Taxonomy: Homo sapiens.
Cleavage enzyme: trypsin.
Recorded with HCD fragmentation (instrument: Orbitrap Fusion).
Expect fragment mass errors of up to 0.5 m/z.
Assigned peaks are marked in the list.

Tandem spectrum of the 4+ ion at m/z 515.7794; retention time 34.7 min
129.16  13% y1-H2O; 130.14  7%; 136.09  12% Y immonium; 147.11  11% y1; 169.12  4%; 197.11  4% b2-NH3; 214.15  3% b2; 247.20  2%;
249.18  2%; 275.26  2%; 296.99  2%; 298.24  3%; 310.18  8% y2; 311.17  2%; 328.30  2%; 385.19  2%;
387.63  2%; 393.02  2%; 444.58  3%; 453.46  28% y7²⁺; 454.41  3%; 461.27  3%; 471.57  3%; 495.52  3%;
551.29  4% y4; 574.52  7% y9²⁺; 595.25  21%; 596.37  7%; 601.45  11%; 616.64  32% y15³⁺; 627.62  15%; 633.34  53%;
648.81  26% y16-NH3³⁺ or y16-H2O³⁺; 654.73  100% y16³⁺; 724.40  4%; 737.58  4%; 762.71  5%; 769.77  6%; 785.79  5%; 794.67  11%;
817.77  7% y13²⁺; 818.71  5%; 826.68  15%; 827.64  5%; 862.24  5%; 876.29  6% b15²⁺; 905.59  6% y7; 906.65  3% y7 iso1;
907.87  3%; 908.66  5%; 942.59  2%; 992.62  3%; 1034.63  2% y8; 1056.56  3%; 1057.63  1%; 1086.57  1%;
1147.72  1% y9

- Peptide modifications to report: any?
  Yes, the peptide carries oxidation on M8.

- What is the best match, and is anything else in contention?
  VNGRPLEM[Oxidation]IEPRTLQYK (confident)

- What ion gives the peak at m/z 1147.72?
  The peak at m/z 1147.72 is assigned to y9, which represents the last 9 residues (IEPRTLQYK), charge 1+.

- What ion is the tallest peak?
  The peak at m/z 654.73 comes from y16³⁺, that is, the last 16 residues (NGRPLEMIEPRTLQYK), charge 3+.